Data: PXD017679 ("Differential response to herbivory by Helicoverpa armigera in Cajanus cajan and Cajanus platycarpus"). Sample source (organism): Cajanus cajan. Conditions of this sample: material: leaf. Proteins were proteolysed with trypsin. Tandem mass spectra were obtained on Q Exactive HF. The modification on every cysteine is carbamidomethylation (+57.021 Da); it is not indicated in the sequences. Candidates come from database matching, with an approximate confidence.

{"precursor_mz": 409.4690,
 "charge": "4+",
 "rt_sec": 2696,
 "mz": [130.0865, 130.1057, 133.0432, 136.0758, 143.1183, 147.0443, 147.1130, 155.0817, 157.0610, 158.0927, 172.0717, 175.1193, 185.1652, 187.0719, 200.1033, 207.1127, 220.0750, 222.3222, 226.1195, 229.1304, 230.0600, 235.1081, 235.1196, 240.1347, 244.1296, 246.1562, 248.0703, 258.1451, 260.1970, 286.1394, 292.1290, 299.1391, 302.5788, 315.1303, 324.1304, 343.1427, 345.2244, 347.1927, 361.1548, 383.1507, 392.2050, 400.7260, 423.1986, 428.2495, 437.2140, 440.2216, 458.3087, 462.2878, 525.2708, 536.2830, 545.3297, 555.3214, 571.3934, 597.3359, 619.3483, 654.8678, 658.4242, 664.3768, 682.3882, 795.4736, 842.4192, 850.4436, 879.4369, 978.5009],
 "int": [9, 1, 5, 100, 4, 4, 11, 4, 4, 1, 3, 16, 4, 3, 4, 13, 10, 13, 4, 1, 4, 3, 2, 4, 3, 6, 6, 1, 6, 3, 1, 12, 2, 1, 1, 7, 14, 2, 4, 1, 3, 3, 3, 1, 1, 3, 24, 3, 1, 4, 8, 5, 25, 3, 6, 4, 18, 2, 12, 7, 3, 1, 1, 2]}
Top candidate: YYAGAADKIHGEVLK
Confidence: 0.99
Lower-ranked matches: none
Mods: none; Chemical formula: C75H115N19O22; Calculated monoisotopic mass: 1633.8464 Da; Precursor error: +0.3 ppm; Order not shown by the fragments: G4-A5, A6-D7, G11-V13
Interpreted peaks: y1-NH3 = 130.0865, immonium Y = 136.0758, y1 = 147.1130, AD internal = 187.0719, AGA internal = 200.1033, YA-CO internal = 207.1127, YA internal = 235.1081, DK internal = 244.1296, y2 = 260.1970, GEV internal = 286.1394, YAG internal = 292.1290, a2 = 299.1391, GAAD internal = 315.1303, HGE internal = 324.1304, HGEV internal = 423.1986, ADKI internal = 428.2495, IHGE internal = 437.2140, y8^2 = 462.2878, y5 = 545.3297, y10^2 = 555.3214, y12^2 = 619.3483, y13^2 = 654.8678, y6-H2O = 664.3768, y6 = 682.3882, y7 = 795.4736